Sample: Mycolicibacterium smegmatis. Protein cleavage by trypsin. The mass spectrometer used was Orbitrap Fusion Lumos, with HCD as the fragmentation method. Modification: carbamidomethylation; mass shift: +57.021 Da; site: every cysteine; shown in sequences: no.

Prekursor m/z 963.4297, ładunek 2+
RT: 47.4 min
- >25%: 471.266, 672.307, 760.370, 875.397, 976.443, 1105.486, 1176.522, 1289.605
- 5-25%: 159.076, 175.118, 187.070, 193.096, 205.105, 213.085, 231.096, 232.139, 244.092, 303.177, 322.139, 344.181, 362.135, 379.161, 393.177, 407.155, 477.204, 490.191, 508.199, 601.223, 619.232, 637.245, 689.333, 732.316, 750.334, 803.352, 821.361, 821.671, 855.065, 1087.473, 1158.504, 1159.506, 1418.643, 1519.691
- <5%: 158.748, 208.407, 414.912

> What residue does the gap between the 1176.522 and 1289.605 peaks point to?
Gap of 113.083 observed, consistent with residue mass 113.084 for leucine or isoleucine (L/I).

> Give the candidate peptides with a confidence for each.
#1 DAGYTELAETDAW[+31.9898]PAAGR | 90%

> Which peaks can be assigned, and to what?
175.118	y1
232.139	y2
303.177	y3
471.266	y5
689.333	y6
760.370	y7
875.397	y8
976.443	y9
1105.486	y10
1176.522	y11
1289.605	y12
1418.643	y13
1519.691	y14
187.070	b2
244.092	b3
407.155	b4
508.199	b5
637.245	b6
750.334	b7
821.361	b8
672.307	y6-NH3
1087.473	y10-H2O
1158.504	y11-H2O
1159.506	y11-NH3
490.191	b5-H2O
619.232	b6-H2O
732.316	b7-H2O
803.352	b8-H2O
159.076	a2
379.161	a4
213.085	int(TE-H2O)
231.096	int(TE)
322.139	int(GYT)
344.181	int(TEL)
393.177	int(AGYT)